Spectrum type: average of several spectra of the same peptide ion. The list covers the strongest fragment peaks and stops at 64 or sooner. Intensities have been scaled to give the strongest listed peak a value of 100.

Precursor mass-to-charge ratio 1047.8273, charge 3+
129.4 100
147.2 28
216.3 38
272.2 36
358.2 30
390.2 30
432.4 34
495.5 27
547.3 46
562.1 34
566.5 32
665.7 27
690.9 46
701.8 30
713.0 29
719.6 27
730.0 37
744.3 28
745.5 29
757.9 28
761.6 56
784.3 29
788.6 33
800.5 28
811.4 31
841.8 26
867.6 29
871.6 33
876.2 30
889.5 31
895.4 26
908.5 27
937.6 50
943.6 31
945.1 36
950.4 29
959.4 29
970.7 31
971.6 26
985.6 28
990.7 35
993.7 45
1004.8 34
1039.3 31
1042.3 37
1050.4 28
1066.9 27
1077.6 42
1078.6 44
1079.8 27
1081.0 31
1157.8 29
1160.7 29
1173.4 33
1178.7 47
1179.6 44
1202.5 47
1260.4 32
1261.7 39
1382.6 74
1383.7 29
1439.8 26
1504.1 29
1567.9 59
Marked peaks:
147.2 y1 +K
432.4 y4 +SVV
547.3 y5 +D
761.6 y7 +TL
889.5 y8 +Q
990.7 y9 +T
1077.6 y10 +S
1178.7 y11 +T
1382.6 y13 +GM[Oxidation]
1567.9 y15 +GQ
784.3 y15²⁺
216.3 b2 +SK
871.6 b8
985.6 b9 +N
1160.7 y11-H2O
1439.8 b28-H2O²⁺
1042.3 precursor-H2O³⁺
1179.6 y11 M+1
1383.7 y13 M+1
Putative peptide: SKPNSDLENAM[Oxidation]GNSLGQGM[Oxidation]TSTQTLDSVVK
Chance of being right: 0.99
Could also be: none found
Theoretical neutral mass: 3140.4602 Da
Explained intensity: 33%
Backbone bonds with an ion: 13 of 29

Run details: The specimen is from Zea mays. Fragment ions were generated by HCD. The fragment scans are low resolution (about ±0.5 m/z).